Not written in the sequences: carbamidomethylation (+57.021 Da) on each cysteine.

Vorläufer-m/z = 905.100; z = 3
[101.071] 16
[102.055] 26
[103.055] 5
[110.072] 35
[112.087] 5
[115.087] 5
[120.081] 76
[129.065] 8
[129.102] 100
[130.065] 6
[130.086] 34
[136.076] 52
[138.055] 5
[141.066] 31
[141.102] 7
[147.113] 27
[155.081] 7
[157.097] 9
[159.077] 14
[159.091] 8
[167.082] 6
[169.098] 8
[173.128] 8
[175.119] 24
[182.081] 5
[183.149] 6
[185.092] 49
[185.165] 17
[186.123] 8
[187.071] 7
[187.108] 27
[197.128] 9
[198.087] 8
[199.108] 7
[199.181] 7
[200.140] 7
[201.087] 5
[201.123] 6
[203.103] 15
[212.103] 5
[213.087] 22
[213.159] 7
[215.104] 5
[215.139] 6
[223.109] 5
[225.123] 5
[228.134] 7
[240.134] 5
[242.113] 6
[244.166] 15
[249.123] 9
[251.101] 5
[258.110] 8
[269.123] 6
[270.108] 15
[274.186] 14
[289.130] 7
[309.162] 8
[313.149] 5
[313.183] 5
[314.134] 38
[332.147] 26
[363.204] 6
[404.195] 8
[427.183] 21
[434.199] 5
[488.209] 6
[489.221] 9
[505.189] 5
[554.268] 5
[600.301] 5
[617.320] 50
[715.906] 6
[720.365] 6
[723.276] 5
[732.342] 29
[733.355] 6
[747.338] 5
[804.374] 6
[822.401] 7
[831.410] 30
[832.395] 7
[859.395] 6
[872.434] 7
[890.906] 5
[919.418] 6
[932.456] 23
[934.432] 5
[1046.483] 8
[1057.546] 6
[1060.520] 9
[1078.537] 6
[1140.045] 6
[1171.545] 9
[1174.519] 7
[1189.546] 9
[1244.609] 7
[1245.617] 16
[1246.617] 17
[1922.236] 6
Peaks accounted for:
m/z 147.11: y1
m/z 404.20: y3
m/z 617.32: y5
m/z 309.16: y5²⁺
m/z 732.34: y6
m/z 831.41: y7
m/z 932.46: y8
m/z 1060.52: y9
m/z 1189.55: y10
m/z 733.36: y12²⁺
m/z 890.91: y15²⁺
m/z 203.10: b2
m/z 332.15: b3
m/z 129.10: y1-H2O
m/z 130.09: y1-NH3
m/z 289.13: y2-H2O
m/z 600.30: y5-NH3
m/z 1171.55: y10-H2O
m/z 185.09: b2-H2O
m/z 314.13: b3-H2O
m/z 101.07: imm Q
m/z 102.06: imm E
m/z 112.09: imm R-NH3
m/z 120.08: imm F
Sequence: TTEINFKVGEEFEEQTVDGRPCK (prob. 99%)
Molecular formula: C116H181N31O42S | Theoretical neutral mass: 2712.2701 Da | Intensity explained: 46% | Protein: Cellular retinoic acid-binding protein 2 (CRABP2, P29373) | Protein positions: 61-83 | Neutral mass: 2712.278 Da | Order not shown by the fragments: I4-V8, G9-E11, F12-E13, G19-R20, P21-C22

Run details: Species sampled: Homo sapiens. Sample details: material: primary fibroblasts; treatment: interleukin 1-beta; extract: cytoplasmic fraction; method: Q Exactive, data-dependent, label-free. Digestion of the proteins employed trypsin. Fragmentation: HCD.